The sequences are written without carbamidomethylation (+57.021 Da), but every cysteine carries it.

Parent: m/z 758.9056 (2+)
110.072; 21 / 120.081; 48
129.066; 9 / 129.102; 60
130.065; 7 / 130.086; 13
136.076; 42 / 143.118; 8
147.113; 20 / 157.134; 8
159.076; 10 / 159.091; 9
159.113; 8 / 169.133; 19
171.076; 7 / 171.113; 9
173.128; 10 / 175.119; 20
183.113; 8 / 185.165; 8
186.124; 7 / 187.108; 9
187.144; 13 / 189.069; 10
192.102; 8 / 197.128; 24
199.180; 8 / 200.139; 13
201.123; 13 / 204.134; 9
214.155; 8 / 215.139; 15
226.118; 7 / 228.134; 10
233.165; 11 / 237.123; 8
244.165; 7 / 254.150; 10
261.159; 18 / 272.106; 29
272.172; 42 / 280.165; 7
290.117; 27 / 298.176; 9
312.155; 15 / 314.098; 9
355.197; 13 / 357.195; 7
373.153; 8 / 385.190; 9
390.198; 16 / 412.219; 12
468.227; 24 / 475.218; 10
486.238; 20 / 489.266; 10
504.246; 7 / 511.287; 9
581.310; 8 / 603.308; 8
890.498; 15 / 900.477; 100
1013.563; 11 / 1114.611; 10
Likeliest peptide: MGTLTIPSLNVGGEK (0.98)
Modified residues: none
Elemental formula: C65H113N17O22S
Precursor mass error: -0.0 ppm
Matched intensity: 39%
Cleavages seen: 9 of 14
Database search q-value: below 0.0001
From protein: Membrane protein (VSAL_II0522, B6ERE3)
Protein positions: 124-138
Species: Aliivibrio salmonicida
Precursor neutral mass: 1515.797 Da
Explained peaks: 129.102 [y1-H2O], 130.086 [y1-NH3], 147.113 [y1], 189.069 [b2], 272.106 [b3-H2O], 280.165 [internal IPS-H2O], 290.117 [b3], 298.176 [internal IPS], 385.190 [b4-H2O], 390.198 [y4], 412.219 [internal PSLN], 486.238 [b5-H2O], 489.266 [y5], 504.246 [b5], 511.287 [internal PSLNV], 603.308 [y6], 900.477 [y9], 1013.563 [y10], 1114.611 [y11]

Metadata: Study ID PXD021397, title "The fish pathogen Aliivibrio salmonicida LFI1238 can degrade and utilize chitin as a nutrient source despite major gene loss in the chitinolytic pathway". The analysed material came from Aliivibrio salmonicida LFI1238. Sample details: strain: LFI1238; medium: minimal medium with 1% beta-chitin as sole carbon source; time: mid-exponential phase. The digest was prepared with trypsin. For these measurements the instrument was Q Exactive and fragmentation was done by HCD.